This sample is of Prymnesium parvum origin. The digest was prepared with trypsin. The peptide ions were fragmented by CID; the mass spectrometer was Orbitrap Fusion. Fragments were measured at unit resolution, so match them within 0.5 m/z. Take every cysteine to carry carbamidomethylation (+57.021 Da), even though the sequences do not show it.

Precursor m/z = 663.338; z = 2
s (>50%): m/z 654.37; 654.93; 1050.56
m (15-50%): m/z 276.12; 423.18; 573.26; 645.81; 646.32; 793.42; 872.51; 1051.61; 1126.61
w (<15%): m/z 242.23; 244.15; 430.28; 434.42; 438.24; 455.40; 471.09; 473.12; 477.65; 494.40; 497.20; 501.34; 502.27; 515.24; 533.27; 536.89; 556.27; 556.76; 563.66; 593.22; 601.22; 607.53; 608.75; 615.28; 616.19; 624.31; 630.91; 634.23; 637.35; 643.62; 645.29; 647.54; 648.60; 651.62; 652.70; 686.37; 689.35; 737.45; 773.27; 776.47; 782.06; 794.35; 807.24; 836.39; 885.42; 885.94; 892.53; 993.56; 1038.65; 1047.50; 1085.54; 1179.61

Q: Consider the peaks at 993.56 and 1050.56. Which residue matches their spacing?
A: Gap 57.00: glycine (G), residue mass 57.02.

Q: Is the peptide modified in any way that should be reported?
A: No modification to report.

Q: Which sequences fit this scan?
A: FQGTVQELFEK [99%]

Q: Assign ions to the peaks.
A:
  276.12 y2 or b2
  423.18 y3
  515.24 b5-18
  533.27 b5
  654.37 p-18(2+)
  773.27 b7-17
  776.47 y6-17
  793.42 y6
  794.35 y6 isotope
  885.42 b8-18
  892.53 y7
  993.56 y8
  1050.56 y9
  1051.61 y9 isotope
  1179.61 b10

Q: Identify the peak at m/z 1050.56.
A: The ion observed at m/z 1050.56 is y9. It represents the last 9 residues (GTVQELFEK), charge 1+.

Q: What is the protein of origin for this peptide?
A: ABC transporter domain-containing protein (AB1Y20_017959, A0AB34JM39), residues 480 to 490.